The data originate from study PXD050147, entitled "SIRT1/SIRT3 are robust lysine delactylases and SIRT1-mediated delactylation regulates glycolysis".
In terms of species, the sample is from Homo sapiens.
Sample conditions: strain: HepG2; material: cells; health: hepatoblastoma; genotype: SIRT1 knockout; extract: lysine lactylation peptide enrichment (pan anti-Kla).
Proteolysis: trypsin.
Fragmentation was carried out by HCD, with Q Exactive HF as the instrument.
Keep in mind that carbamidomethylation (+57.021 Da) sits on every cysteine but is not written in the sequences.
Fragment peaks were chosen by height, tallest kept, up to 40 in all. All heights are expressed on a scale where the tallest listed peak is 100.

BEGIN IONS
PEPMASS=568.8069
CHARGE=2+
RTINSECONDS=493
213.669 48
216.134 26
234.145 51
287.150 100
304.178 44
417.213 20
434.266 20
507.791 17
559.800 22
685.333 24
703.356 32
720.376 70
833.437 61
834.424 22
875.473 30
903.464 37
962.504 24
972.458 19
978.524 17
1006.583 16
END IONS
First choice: FRPSNTK[+72.0211]SK
Confidence in the match: about even
Close rivals: none
Neutral mass: 1135.599 Da
What each peak is: y2-18 216.134, y2 234.145, b2-17 287.150, b2 304.178, y7^2+ 417.213, y3 434.266, parent-18^2+ 559.800, b6-18 685.333, b6 703.356, y7 833.437, a7 875.473, b7 903.464